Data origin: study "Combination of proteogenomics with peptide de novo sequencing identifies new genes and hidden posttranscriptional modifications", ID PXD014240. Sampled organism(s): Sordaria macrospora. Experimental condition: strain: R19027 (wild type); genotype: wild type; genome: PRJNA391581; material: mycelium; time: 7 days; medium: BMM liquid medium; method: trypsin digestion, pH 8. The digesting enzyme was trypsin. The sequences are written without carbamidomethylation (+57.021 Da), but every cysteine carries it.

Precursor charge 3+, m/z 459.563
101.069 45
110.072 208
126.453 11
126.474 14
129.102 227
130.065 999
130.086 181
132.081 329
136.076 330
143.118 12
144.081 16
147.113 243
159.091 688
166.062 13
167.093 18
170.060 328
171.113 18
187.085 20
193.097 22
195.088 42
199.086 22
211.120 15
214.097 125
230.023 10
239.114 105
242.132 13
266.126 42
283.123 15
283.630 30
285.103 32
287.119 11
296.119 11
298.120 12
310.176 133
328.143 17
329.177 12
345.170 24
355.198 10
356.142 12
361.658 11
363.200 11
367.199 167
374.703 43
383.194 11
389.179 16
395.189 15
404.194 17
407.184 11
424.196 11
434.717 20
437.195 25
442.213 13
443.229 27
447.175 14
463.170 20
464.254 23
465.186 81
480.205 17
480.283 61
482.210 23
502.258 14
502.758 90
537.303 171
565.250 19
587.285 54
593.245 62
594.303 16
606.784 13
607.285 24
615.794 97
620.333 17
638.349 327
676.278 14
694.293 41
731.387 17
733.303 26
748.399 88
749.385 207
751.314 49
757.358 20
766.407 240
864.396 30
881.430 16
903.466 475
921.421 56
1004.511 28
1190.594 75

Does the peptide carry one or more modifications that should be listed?
No modification to report.

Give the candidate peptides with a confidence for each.
WWTHQTGLGYK (high, 99%)

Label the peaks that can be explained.
159.091 is W immonium; 903.466 is y8; 136.076 is Y immonium; 638.349 is y6; 147.113 is y1; 766.407 is y7; 129.102 is y1-H2O; 110.072 is H immonium; 749.385 is y7-NH3; 130.086 is y1-NH3; 537.303 is y5; 367.199 is y3; 310.176 is y2; 239.114 is internal TH; 615.794 is b10++; 502.758 is y9++; 748.399 is y7-H2O; 1190.594 is y10; 480.283 is y4; 587.285 is y10-NH3++; 101.069 is Q immonium; 374.703 is y7-H2O++; 266.126 is internal HQ; 1004.511 is y9; 443.229 is y8-H2O++; 345.170 is a2; 171.113 is internal GL; 620.333 is y6-H2O; 211.120 is internal TH-CO; 606.784 is b10-H2O++; 143.118 is internal GL-CO; 424.196 is internal HQTG; 361.658 is b5-NH3++

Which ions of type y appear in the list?
y1, y2, y3, y4, y5, y6, y7, y8, y9 and y10.

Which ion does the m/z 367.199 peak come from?
The ion observed at m/z 367.199 is y3. It represents the last 3 residues (GYK), charge 1+.

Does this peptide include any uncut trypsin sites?
No missed cleavages.

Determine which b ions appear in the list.
b10.